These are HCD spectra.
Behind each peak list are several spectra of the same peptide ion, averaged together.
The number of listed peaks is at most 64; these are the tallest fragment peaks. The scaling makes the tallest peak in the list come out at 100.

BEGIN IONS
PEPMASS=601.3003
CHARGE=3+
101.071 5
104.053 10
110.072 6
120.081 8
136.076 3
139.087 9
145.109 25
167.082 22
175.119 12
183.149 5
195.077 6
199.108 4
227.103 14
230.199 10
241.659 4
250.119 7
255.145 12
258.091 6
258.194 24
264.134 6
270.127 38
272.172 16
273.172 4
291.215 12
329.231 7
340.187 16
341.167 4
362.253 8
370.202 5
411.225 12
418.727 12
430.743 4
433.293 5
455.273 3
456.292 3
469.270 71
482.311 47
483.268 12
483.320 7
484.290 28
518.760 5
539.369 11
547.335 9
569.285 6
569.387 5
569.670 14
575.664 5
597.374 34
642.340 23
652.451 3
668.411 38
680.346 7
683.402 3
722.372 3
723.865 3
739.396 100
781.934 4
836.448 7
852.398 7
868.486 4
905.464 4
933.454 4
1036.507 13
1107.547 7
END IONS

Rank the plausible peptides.
[+144.1021]-LPELAMS[+79.9663]PPC[+57.0215]PLPR - very strong

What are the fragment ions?
104.053 [M immonium]; 145.109 [whole tag]; 175.119 [y1]; 199.108 [internal-PE-CO]; 227.103 [internal-PE]; 230.199 [a1]; 241.659 [y4 2+]; 255.145 [y2-NH3]; 258.091 [internal-PC[+57.0215]]; 258.194 [b1]; 272.172 [y2]; 273.172 [y2 isotope]; 340.187 [internal-PEL]; 370.202 [y6 2+]; 411.225 [internal-PELA]; 418.727 [y7 2+]; 456.292 [a3]; 482.311 [y4]; 483.320 [y4 isotope]; 484.290 [b3]; 518.760 [y9-H3PO4 2+]; 569.387 [a4]; 597.374 [b4]; 642.340 [y5]; 668.411 [b5]; 722.372 [y6-NH3]; 723.865 [y13-H3PO4 2+]; 739.396 [y6]; 836.448 [y7]; 905.464 [y8-H3PO4]; 1036.507 [y9-H3PO4]; 1107.547 [y10-H3PO4]

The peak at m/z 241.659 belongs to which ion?
Ion y4 2+ is the peak at m/z 241.659: the last 4 residues (PLPR), charge 2+.

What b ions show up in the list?
b1, b3, b4 and b5.

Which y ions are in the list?
y1, y2, y4, y5, y6 and y7.